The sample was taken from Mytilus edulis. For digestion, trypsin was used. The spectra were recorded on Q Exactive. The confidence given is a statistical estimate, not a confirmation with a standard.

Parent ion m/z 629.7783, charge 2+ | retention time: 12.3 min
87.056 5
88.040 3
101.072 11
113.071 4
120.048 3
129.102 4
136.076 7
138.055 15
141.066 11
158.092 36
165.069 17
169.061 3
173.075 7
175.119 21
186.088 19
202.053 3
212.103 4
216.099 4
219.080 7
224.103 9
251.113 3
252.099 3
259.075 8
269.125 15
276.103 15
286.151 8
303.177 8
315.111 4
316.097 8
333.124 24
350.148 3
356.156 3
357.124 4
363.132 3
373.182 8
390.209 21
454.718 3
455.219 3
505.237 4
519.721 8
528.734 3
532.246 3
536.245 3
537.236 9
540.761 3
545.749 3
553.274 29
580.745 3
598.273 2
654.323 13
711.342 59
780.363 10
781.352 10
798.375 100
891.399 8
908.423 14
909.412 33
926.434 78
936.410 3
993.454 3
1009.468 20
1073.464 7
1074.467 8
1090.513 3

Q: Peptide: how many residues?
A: The peptide has 11 residues.

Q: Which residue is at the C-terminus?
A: R = arginine.

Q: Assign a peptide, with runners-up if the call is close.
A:
1) NAM(+15.99)QSGTYSQR [almost certain, 99%]

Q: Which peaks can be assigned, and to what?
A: 175.119 [y_1+], 303.177 [y_2+], 390.209 [y_3+], 553.274 [y_4+], 654.323 [y_5+], 711.342 [y_6+], 798.375 [y_7+], 926.434 [y_8+], 1073.464 [y_9+], 537.236 [y_9++], 186.088 [b_2+], 333.124 [b_3+], 286.151 [y_2-NH3+], 373.182 [y_3-NH3+], 536.245 [y_4-NH3+], 780.363 [y_7-H2O+], 781.352 [y_7-NH3+], 908.423 [y_8-H2O+], 909.412 [y_8-NH3+], 454.718 [y_8-H2O++], 1009.468 [y_9-CH4SO+], 505.237 [y_9-CH4SO++], 169.061 [b_2-NH3+], 269.125 [b_3-CH4SO+], 315.111 [b_3-H2O+], 316.097 [b_3-NH3+], 87.056 [a_1+], 158.092 [a_2+], 216.099 [int(QS)], 219.080 [int(AM(+15.99))], 276.103 [int(M(+15.99)Q)], 363.132 [int(M(+15.99)QS)], 101.072 [Imm-Q], 136.076 [Imm-Y], 455.219 [y_8-H2O++ iso1], 1074.467 [y_9+ iso1]

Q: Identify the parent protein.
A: NADH dehydrogenase [ubiquinone] iron-sulfur protein 4, mitochondrial (MEDL_4373, A0A8S3Q3B8), residues 135 to 145.